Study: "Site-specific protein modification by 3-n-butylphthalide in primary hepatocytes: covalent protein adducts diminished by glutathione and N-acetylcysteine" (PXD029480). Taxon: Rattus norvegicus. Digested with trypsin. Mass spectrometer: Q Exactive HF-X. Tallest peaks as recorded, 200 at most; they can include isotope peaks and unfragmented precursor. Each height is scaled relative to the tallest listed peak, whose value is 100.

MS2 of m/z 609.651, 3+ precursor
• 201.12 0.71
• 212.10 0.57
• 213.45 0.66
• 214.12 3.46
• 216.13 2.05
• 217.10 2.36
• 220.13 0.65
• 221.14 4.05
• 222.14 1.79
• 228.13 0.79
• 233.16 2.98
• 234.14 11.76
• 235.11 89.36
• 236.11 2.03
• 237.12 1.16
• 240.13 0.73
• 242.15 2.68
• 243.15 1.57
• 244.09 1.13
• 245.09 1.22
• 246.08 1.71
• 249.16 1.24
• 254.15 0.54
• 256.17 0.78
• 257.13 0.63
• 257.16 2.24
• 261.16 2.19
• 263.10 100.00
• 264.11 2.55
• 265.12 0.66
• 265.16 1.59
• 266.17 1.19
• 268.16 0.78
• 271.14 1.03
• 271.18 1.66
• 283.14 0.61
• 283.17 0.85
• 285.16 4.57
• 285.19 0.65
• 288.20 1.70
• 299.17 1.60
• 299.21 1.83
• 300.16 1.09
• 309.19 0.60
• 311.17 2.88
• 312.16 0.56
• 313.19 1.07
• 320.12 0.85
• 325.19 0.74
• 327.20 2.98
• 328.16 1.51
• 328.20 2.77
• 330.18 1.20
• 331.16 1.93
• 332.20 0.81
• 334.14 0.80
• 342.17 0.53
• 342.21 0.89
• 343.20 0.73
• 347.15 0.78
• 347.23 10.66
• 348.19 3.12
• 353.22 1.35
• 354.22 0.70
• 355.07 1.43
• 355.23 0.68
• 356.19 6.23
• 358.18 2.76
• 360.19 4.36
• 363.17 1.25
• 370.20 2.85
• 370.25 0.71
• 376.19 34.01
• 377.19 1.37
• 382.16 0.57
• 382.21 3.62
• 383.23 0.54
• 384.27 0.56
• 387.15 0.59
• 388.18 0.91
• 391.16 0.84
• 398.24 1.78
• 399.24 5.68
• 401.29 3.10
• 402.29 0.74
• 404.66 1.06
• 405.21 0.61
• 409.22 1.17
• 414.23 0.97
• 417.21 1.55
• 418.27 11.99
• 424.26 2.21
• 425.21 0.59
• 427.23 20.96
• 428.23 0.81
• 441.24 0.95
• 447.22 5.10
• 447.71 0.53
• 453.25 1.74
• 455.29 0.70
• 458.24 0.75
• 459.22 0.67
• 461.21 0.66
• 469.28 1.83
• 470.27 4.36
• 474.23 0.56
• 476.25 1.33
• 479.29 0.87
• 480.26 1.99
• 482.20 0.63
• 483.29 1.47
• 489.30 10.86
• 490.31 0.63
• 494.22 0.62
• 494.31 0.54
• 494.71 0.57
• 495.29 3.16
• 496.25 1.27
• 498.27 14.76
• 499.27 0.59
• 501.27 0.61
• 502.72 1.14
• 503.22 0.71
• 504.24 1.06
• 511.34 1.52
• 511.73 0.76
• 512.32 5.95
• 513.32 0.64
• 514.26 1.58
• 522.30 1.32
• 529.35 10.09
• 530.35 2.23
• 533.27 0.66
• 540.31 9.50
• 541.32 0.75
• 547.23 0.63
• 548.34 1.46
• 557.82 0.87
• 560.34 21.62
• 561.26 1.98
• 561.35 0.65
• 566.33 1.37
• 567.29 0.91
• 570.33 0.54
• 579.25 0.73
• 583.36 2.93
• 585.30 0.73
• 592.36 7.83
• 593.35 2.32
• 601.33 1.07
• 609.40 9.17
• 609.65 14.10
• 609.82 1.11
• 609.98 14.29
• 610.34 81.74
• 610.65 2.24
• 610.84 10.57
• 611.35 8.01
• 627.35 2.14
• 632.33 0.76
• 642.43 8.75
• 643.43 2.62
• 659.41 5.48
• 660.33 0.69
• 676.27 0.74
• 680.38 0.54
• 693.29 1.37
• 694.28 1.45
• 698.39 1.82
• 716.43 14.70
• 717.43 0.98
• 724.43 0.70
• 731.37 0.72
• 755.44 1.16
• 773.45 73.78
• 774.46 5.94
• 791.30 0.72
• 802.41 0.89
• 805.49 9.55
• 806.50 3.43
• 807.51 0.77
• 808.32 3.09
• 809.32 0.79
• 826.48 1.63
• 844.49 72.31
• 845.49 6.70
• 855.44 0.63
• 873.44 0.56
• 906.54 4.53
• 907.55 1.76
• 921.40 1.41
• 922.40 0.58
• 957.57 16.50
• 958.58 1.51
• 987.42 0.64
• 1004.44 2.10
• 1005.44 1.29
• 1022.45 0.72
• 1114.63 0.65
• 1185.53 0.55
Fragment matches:
271.18 → y2-NH3
288.20 → y2
401.29 → y3
402.29 → y3 isotope
404.66 → b7 2+
461.21 → b8 2+
502.72 → b9-H2O 2+
503.22 → b9-H2O 2+ isotope
511.73 → b9 2+
512.32 → y4-NH3
513.32 → y4-NH3 isotope
529.35 → y4
530.35 → y4 isotope
547.23 → b5-H2O
609.65 → p 3+
609.98 → p 3+ isotope
642.43 → y5
643.43 → y5 isotope
676.27 → b6-H2O
694.28 → b6
791.30 → b7-NH3
805.49 → y6
806.50 → y6 isotope
807.51 → y6 2nd isotope
808.32 → b7
809.32 → b7 isotope
906.54 → y7
907.55 → y7 isotope
921.40 → b8
922.40 → b8 isotope
1004.44 → b9-H2O
1005.44 → b9-H2O isotope
1022.45 → b9
1185.53 → b10
Top hit: DPNTHENLTYLQLLR, good, 90%
Molecular formula: C80H127N23O26
Calculated monoisotopic mass: 1825.9323 Da
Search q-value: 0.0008
Protein: Epiplakin 1 (Eppk1, A0A8I6AHY5)
Taxon: Rattus norvegicus
Precursor neutral mass: 1825.931 Da
Termini: one end was not made by the enzyme
Order not shown by the fragments: D1-E6, L14-R15